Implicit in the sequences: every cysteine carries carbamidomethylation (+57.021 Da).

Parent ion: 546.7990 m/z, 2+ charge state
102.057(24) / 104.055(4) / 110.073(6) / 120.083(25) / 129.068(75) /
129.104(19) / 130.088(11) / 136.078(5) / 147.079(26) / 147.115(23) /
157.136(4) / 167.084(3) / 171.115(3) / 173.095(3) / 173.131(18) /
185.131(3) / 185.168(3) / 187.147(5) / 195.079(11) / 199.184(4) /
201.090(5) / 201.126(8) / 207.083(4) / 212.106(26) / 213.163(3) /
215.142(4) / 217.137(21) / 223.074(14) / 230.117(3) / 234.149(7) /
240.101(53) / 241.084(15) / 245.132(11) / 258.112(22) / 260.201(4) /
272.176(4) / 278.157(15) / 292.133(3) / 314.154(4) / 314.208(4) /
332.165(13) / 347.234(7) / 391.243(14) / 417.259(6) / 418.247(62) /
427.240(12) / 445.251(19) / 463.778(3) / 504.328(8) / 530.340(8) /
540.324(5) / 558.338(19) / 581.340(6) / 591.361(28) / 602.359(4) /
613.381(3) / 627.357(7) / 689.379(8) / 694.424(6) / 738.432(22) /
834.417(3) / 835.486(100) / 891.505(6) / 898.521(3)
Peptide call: EQPFSLLMK
Probability: 99%
PTMs: none
Cleavages seen: 7 of 8
Protein's organism: Carnobacterium divergens
Observed mass: 1091.583 Da
Residues the ladder does not order: E1-Q2
Matched peaks: 102.057 is a1 | 104.055 is immonium M | 120.083 is immonium F | 129.104 is y1-18 | 130.088 is y1-17 | 147.115 is y1 | 173.131 is internal SL-28 | 201.126 is internal SL | 217.137 is internal PF-28 | 230.117 is a2 | 240.101 is b2-18 | 241.084 is b2-17 | 245.132 is internal PF | 258.112 is b2 | 278.157 is y2 | 314.154 is internal PFS-18 | 332.165 is internal PFS | 391.243 is y3 | 418.247 is y7^2+ | 445.251 is internal PFSL | 504.328 is y4 | 558.338 is internal PFSLL | 591.361 is y5 | 689.379 is internal PFSLLM | 738.432 is y6 | 835.486 is y7

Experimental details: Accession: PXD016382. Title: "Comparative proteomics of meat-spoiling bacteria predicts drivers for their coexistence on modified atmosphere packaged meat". Recorded for this sample: material: bacterial cells; medium: meat simulation medium; time: exponential growth phase. Cleavage enzyme: trypsin. MS instrument: Q Exactive HF-X | fragmentation: HCD.